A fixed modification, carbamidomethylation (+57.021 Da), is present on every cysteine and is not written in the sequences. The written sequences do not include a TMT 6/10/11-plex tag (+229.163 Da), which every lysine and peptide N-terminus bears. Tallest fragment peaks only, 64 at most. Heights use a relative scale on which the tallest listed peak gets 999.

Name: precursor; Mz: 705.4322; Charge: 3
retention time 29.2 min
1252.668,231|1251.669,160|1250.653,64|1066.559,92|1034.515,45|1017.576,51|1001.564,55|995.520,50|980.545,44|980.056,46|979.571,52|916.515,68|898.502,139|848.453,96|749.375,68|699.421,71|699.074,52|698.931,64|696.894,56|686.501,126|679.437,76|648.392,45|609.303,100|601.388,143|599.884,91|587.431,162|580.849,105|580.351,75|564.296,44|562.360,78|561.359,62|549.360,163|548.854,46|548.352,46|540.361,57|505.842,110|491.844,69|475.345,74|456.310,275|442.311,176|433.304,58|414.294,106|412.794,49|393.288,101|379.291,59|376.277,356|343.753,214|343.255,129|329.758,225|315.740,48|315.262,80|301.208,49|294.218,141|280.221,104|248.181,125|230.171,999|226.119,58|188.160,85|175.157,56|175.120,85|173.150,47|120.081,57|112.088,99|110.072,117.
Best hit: KVPQVSTP(ox)TLVEVSR (less likely)
Annotation: 112.088: Imm-R-NH3 | 175.120: y1 | 230.171: intact tag | 294.218: b1 2+ | 343.753: b2 2+ | 456.310: b4 2+ | 505.842: b5 2+ | 540.361: b6-H2O 2+ | 549.360: b6 2+ | 587.431: b1 | 599.884: b7 2+ | 686.501: b2 | 699.421: precursor-H2O 3+ | 898.502: y8-H2O | 916.515: y8

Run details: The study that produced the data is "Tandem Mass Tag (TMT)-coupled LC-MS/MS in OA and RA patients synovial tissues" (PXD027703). The sample was obtained from Homo sapiens. Conditions of this sample: run type: fraction series; material: synovial tissue; mixed groups: rheumatoid arthritis pools and osteoarthritis pools; extract: high pH reversed-phase peptide fraction. The enzyme used for digestion was trypsin. The instrument was Q Exactive, and the fragmentation method was HCD.